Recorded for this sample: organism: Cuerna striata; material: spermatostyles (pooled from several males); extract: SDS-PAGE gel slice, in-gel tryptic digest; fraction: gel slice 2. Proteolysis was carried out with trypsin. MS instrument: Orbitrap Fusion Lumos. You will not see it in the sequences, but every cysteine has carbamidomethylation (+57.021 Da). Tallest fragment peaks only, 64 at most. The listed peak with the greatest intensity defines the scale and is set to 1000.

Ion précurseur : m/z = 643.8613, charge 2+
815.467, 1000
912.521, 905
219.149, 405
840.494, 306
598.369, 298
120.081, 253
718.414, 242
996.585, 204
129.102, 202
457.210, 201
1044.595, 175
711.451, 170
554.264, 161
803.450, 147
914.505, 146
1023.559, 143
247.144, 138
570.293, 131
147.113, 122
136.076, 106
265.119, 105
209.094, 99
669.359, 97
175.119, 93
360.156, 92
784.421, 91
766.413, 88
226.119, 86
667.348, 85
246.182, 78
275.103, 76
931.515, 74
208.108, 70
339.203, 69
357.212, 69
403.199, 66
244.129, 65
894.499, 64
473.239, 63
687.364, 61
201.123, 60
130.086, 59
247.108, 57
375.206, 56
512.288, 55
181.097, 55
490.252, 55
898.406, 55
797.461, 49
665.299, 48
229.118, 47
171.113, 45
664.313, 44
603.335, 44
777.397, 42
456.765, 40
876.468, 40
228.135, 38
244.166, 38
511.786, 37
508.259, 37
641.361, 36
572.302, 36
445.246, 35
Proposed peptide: FVQPPPFDIVK (prob. 0.99)
Monoisotopic mass: 1285.7071 Da
Mass error: +0.8 ppm
Share of listed intensity explained: 59%
Protein: AAA+ ATPase domain-containing protein (g.20111, A0A1B6F6A7)
Precursor neutral mass: 1285.708 Da
Residues the ladder does not order: F1-V2, P6-I9
Fragment assignments: immonium F at 120.081, y1-H2O at 129.102, y1-NH3 at 130.086, y1 at 147.113, DI-CO internal at 201.123, a2 at 219.149, QP internal at 226.119, VQ internal at 228.135, DI internal at 229.118, y2 at 246.182, b2 at 247.144, PFD internal at 360.156, b3 at 375.206, y8^2 at 456.765, PPFD internal at 457.210, PFDI internal at 473.239, y9-H2O^2 at 511.786, PPPFD internal at 554.264, PPFDI internal at 570.293, PPPFDI internal at 667.348, PPFDIV internal at 669.359, y6 at 718.414, y7-H2O at 797.461, y7 at 815.467, y8 at 912.521, y9-NH3 at 1023.559
Another precursor seems to contribute: EYGVELPVNLR/2 at m/z 644.85, with y1 at 175.119, y5 at 598.369, y6 at 711.451, y7 at 840.494, y9 at 996.585